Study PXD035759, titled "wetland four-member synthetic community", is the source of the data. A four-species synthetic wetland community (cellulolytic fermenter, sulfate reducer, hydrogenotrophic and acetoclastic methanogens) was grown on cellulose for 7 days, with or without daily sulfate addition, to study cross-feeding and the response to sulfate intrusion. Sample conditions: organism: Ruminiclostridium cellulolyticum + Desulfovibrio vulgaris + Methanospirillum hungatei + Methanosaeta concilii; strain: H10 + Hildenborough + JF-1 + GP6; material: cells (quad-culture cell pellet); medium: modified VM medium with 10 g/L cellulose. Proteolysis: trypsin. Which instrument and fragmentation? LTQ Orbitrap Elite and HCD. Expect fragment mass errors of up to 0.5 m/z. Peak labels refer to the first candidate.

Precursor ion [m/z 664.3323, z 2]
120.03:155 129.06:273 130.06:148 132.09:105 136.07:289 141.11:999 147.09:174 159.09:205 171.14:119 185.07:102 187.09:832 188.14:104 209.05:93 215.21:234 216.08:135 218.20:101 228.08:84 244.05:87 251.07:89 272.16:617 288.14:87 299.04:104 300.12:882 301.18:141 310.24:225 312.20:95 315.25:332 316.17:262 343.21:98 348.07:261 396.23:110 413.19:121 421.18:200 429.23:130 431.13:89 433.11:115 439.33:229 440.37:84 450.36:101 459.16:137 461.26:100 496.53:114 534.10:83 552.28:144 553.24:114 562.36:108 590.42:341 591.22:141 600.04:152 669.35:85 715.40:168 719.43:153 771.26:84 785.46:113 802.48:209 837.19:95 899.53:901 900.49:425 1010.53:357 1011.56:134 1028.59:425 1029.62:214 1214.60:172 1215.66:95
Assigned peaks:
129.06	y1-H2O+
136.07	Y immonium
147.09	y1+
159.09	W immonium
272.16	a2+
300.12	b2+
310.24	y2+
429.23	b3+
439.33	y3+
440.37	y3+ iso1
450.36	y7++
552.28	y4+
715.40	y5+
785.46	y6-NH3+
802.48	y6+
899.53	y7+
900.49	y7+ iso1
1028.59	y8+
1029.62	y8+ iso1
1214.60	y9+
1215.66	y9+ iso1
ID: IWEPSYIEYK (prob. 99%)
Mass error: +0.3 ppm
Explained intensity: 44%
Organism: Ruminiclostridium cellulolyticum
Observed mass: 1326.650 Da
Order not shown by the fragments: none